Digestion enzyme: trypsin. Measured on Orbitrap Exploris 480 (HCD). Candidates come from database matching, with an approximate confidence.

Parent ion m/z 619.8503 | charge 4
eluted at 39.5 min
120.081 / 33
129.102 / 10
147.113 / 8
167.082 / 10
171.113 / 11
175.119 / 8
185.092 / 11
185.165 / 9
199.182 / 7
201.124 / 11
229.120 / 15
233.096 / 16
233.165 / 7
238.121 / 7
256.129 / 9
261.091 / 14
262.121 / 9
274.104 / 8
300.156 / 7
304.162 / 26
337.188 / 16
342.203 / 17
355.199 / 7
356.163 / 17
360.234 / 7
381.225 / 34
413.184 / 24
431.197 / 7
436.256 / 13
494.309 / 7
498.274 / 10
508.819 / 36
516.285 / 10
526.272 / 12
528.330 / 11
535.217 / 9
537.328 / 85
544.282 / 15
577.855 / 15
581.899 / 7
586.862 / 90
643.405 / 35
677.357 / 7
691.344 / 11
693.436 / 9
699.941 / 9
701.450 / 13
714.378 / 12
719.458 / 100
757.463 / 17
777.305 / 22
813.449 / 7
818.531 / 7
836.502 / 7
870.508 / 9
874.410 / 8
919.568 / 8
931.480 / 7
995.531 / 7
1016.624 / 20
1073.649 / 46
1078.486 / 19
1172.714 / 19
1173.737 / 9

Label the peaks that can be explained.
147.113 [y1+] | 381.225 [y3+] | 494.309 [y4+] | 719.458 [y6+] | 360.234 [y6++] | 818.531 [y7+] | 919.568 [y8+] | 1016.624 [y9+] | 508.819 [y9++] | 1073.649 [y10+] | 537.328 [y10++] | 1172.714 [y11+] | 586.862 [y11++] | 643.405 [y12++] | 699.941 [y13++] | 757.463 [y14++] | 836.502 [y16++] | 261.091 [b2+] | 431.197 [b4+] | 544.282 [b5+] | 691.344 [b6+] | 1078.486 [b10+] | 129.102 [y1-H2O+] | 528.330 [y10-H2O++] | 577.855 [y11-H2O++] | 356.163 [b3-H2O+] | 413.184 [b4-H2O+] | 526.272 [b5-H2O+] | 874.410 [b8-H2O+] | 233.096 [a2+] | 516.285 [a5+] | 171.113 [int(LG)] | 201.124 [int(TV)] | 229.120 [int(DL)] | 238.121 [int(GPT-H2O)] | 256.129 [int(GPT)] | 262.121 [int(FN)] | 274.104 [int(SAD)] | 300.156 [int(ADL)] | 342.203 [int(DLI)] | 355.199 [int(VGPT)] | 120.081 [immonium F]

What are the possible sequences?
* EMLGLFNSADLIVGPTVPKLPHK	confident, 99%